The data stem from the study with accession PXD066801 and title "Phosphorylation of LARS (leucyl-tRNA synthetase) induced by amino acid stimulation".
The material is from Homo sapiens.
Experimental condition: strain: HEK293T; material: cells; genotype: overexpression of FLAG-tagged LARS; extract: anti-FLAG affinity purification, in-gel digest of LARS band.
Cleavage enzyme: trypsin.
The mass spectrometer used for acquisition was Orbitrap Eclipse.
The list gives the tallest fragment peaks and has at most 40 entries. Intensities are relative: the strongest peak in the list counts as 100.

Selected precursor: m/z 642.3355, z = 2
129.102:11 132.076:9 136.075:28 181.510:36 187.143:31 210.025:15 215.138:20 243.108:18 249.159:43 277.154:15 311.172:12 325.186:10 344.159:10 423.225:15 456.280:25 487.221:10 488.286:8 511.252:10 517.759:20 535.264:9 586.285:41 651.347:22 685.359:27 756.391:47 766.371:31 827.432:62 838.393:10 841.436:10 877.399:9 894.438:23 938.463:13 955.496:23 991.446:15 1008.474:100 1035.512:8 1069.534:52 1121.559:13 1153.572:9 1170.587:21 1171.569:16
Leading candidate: ITNQAAVYFEK
Reliability: 99%
PTMs: none; Chemical formula: C59H90N14O18; Calculated mass: 1282.6558 Da; Cleavages seen: 8 of 10; Source protein: Stress-induced-phosphoprotein 1 (STIP1, P31948); Position in protein: 262-272; Observed mass: 1282.656 Da; Order not fixed by the main ion series: F9-K11
Explained peaks: 423.23 (y3); 586.29 (y4); 685.36 (y5); 756.39 (y6); 827.43 (y7); 955.50 (y8); 1069.53 (y9); 535.26 (y9 2+); 1170.59 (y10); 215.14 (b2); 129.10 (y1-H2O); 938.46 (y8-NH3); 1153.57 (y10-NH3); 311.17 (b3-H2O); 511.25 (b5-NH3); 187.14 (a2); 243.11 (internal-NQ); 344.16 (internal-TNQ); 136.08 (imm. Y)